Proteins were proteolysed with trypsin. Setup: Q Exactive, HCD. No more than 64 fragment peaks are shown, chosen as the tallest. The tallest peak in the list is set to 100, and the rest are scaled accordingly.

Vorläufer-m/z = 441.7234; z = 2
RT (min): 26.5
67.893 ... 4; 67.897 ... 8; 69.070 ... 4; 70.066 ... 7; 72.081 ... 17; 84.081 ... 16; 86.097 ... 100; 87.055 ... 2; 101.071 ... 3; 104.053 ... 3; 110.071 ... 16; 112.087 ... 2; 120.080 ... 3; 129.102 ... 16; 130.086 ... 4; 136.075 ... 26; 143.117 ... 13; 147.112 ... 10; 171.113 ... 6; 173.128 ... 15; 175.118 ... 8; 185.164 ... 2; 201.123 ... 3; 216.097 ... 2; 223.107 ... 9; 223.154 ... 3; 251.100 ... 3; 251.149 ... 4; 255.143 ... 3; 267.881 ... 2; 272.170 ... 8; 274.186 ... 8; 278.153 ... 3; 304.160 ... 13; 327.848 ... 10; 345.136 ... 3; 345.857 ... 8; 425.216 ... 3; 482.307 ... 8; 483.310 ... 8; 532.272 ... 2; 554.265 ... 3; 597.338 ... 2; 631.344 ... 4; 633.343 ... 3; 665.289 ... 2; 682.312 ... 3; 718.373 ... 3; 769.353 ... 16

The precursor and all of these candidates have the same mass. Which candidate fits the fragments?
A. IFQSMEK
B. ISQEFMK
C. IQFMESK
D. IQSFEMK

ISQEFMK, candidate B.

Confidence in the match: very high, 99%
Peak annotations:
  84.081 K-NH3 immonium
  86.097 L/I immonium
  101.071 Q immonium
  104.053 M immonium
  120.080 F immonium
  129.102 y(1)-H2O
  130.086 y(1)-NH3
  147.112 y(1)
  173.128 a(2)
  201.123 b(2)
  278.153 y(2)
  425.216 y(3)
  554.265 y(4)
  665.289 y(5)-NH3
  682.312 y(5)
  769.353 y(6)